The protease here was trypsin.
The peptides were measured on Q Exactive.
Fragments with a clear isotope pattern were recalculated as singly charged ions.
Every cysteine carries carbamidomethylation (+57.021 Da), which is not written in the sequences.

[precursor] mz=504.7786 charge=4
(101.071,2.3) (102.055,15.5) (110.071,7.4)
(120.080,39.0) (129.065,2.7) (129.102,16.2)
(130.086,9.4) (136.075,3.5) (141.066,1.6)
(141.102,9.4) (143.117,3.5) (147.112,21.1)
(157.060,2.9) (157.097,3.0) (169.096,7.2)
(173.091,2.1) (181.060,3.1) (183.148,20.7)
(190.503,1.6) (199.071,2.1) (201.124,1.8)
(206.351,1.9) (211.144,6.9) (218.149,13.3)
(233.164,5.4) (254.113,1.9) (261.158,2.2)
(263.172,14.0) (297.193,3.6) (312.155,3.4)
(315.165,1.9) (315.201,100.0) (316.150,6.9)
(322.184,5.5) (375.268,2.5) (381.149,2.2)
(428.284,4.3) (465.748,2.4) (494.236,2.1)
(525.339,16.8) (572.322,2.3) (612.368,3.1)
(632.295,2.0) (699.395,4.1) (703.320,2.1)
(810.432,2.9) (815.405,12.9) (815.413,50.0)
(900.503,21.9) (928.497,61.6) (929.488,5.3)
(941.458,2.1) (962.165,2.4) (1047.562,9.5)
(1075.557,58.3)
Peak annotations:
| m/z | ion |
|---|---|
| 147.11 | y1 |
| 218.15 | y2 |
| 315.20 | y3 |
| 428.28 | y4 |
| 525.34 | y5 |
| 263.17 | y5(2+) |
| 612.37 | y6 |
| 699.40 | y7 |
| 322.18 | b3 |
| 572.32 | b5 |
| 815.41 | b7 |
| 928.50 | b8 |
| 1075.56 | b9 |
| 129.10 | y1-H2O |
| 130.09 | y1-NH3 |
| 201.12 | y2-NH3 |
| 297.19 | y3-H2O |
| 810.43 | y8-H2O |
| 900.50 | a8 |
| 1047.56 | a9 |
| 141.10 | int(PA-CO) |
| 169.10 | int(PA) |
| 183.15 | int(PI-CO) |
| 211.14 | int(PI) |
| 233.16 | int(LF-CO) |
| 261.16 | int(LF) |
| 381.15 | int(HQD) |
| 494.24 | int(LHQD) |
| 101.07 | Q immonium |
| 102.06 | E immonium |
| 110.07 | H immonium |
| 120.08 | F immonium |
Top candidate: IAHLHQDLFIESSPIPAK
Chance of being right: 99%
Mods: none
Formula: C93H146N24O26
Mass error: +0.6 ppm
Share of listed intensity explained: 88%
Cleavages seen: 12 of 17
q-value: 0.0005
Neutral mass: 2015.085 Da
Residues whose order the peaks leave open: I1-H3, L4-H5, Q6-D7, I10-E11